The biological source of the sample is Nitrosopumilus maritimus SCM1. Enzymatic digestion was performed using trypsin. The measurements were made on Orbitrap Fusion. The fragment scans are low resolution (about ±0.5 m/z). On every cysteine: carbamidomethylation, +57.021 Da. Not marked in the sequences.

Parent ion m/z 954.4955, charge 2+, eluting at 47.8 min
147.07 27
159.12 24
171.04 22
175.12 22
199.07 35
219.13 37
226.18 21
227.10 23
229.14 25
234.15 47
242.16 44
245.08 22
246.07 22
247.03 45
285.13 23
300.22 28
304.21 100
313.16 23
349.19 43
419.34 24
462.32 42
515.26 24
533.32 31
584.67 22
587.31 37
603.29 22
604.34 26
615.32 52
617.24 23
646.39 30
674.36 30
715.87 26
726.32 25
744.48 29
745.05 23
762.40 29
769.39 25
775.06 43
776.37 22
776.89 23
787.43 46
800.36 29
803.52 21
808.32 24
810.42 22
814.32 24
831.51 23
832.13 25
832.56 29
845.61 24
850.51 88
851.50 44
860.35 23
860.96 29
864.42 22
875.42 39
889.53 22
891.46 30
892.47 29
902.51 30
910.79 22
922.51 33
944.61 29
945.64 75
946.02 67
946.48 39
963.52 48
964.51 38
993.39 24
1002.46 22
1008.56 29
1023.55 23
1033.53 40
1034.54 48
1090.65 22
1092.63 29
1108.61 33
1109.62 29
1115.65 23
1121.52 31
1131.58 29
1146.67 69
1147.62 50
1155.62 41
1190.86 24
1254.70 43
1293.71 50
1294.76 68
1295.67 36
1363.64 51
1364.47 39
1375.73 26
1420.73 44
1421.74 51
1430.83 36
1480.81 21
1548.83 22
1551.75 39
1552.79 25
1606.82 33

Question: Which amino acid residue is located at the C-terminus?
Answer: Lysine (K)

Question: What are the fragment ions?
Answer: 147.07 = y1 +K; 234.15 = y2 +S; 349.19 = y3 +D; 462.32 = y4 +I; 533.32 = y5 +A; 646.39 = y6 +L; 850.51 = y8 +GF; 963.52 = y9 +I; 1420.73 = y13; 1548.83 = y14 +K; 775.06 = y14^2; 831.51 = y15^2 +L; 247.03 = b2 +DM; 603.29 = b5 +LKD; 1115.65 = b10; 1375.73 = b12 +FL; 515.26 = y5-18; 776.37 = y7-17; 229.14 = b2-18; 814.32 = b7-18; 219.13 = a2; 832.56 = y8-18 or b7; 945.64 = parent-18^2; 851.50 = y8 M+1; 964.51 = y9 M+1

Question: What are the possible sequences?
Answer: DMLKDDNLIGFLAIDSK 99%

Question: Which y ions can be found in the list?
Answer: y1, y2, y3, y4, y5, y6, y8, y9, y13, y14 and y15.